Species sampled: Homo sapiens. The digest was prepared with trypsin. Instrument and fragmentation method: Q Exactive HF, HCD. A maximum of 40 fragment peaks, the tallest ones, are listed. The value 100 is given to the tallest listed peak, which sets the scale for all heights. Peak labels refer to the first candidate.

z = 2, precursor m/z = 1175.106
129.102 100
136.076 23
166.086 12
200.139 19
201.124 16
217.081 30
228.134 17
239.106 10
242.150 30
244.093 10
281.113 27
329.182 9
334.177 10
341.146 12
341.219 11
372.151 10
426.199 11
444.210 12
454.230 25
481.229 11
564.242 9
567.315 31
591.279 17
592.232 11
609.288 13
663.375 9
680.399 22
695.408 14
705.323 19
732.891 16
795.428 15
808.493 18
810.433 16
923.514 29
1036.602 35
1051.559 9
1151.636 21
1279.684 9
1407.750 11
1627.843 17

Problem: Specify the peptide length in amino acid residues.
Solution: 20 residues in total.

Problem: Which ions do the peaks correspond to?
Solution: b9 at 1036.602 | b10-H2O^2 at 567.315 | internal-IQ at 242.150 | internal-TD at 217.081 | b8 at 923.514 | y2 at 281.113 | internal-PENL at 454.230 | immonium Y at 136.076 | internal-PENLLI at 680.399 | b10 at 1151.636 | internal-NL-CO at 200.139 | y5-H2O at 591.279 | b14 at 1627.843 | internal-NL at 228.134 | a2 at 201.124 | b7 at 810.433 | b13^2 at 732.891 | y5 at 609.288 | internal-PEN at 341.146 | y1 at 166.086 | internal-QVTD at 444.210 | b12 at 1407.750 | y4 at 481.229 | internal-NLL at 341.219 | internal-EN at 244.093 | internal-DQQ at 372.151 | internal-GYI at 334.177 | internal-QVT at 329.182 | b11 at 1279.684

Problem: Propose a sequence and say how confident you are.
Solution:
1. DLKPENLLIDQQGYIQVTDF: fairly confident, 85%
2. DLKPENLLIDQQGYLQVTDF: doubtful, 15%
The sequence fits with Ile and with Leu.

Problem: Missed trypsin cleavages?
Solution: No missed sites.